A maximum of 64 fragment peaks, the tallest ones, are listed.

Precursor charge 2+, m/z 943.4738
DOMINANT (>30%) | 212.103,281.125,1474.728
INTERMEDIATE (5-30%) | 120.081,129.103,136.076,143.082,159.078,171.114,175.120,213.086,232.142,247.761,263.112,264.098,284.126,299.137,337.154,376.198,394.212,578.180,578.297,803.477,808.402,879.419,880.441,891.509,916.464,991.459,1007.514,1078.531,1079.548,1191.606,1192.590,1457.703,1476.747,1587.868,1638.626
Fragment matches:
175.120	y1 +R
232.142	y2 +G
808.402	y8
879.419	y9 +A
1191.606	y12 +LAQ
1474.728	y15 +PDA
212.103	b2 +NP
299.137	b3 +S
1007.514	b10
1078.531	b11 +A
1457.703	y15-NH3
281.125	b3-H2O
394.212	b4-H2O
213.086	internal-PD
284.126	internal-PDA
120.081	immonium F
Leading candidate: NPSLPDALAQAGFISGDGR
Conf.: very likely
Mass error: +0.0 ppm
Intensity explained: 60%
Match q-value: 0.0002
Observed mass: 1884.933 Da
Residues the ladder does not order: N1-P2, P5-A7, L8-Q10, G12-D17

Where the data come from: Digestion was done with trypsin. Instrument: Q Exactive HF.